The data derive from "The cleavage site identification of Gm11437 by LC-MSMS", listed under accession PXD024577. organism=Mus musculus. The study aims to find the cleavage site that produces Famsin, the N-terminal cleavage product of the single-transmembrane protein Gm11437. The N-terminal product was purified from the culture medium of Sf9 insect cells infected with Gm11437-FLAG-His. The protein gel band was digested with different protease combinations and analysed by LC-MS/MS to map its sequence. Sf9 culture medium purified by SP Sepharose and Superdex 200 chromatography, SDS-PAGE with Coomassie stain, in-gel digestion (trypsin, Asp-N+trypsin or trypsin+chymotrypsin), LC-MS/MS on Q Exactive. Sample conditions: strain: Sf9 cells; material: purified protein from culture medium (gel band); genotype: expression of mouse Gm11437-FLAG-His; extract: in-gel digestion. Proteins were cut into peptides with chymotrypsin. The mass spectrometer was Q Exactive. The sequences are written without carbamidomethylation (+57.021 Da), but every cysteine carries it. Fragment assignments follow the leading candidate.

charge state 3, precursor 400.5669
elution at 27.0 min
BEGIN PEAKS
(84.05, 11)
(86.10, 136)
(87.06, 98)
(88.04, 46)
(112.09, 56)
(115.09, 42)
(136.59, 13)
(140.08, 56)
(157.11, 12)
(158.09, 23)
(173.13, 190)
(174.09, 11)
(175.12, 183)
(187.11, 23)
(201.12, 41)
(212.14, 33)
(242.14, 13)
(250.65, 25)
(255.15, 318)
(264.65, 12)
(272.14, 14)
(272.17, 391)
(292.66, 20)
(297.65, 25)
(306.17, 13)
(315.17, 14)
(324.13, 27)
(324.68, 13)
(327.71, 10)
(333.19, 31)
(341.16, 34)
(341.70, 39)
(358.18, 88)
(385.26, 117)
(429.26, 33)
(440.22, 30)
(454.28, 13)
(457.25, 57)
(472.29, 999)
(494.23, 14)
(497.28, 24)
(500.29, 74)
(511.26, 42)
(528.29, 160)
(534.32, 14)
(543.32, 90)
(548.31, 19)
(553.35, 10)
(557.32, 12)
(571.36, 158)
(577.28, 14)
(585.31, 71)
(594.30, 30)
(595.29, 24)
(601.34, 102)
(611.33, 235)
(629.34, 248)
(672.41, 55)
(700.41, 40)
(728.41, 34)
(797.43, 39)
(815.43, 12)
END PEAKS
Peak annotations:
86.10	immonium L/I
87.06	a1
112.09	immonium R-17
136.59	y2(2+)
157.11	y1-18
158.09	y1-17
173.13	int(TV-28)
174.09	a2
175.12	y1
187.11	int(VS)
201.12	int(TV)
255.15	y2-17
264.65	b5(2+)
272.17	y2
306.17	b6-18(2+)
315.17	b6(2+)
341.16	b3-17
358.18	b3
385.26	y3
429.26	a4
440.22	b4-17
454.28	y4-18
457.25	b4
472.29	y4
500.29	a5
511.26	b5-17
528.29	b5
534.32	y10-18(2+)
543.32	y10(2+)
571.36	y5
601.34	a6
611.33	b6-18
629.34	b6
672.41	y6
700.41	a7
728.41	b7
797.43	b8-18
815.43	b8
Ranking:
1. NSRVATVSLPR, probability 99%
Formula: C50H90N18O16 | Monoisotopic mass: 1198.6782 Da | Error: +0.5 ppm | Organism: Sus scrofa | Neutral mass: 1198.679 Da | Peptide ends: one end was not made by the enzyme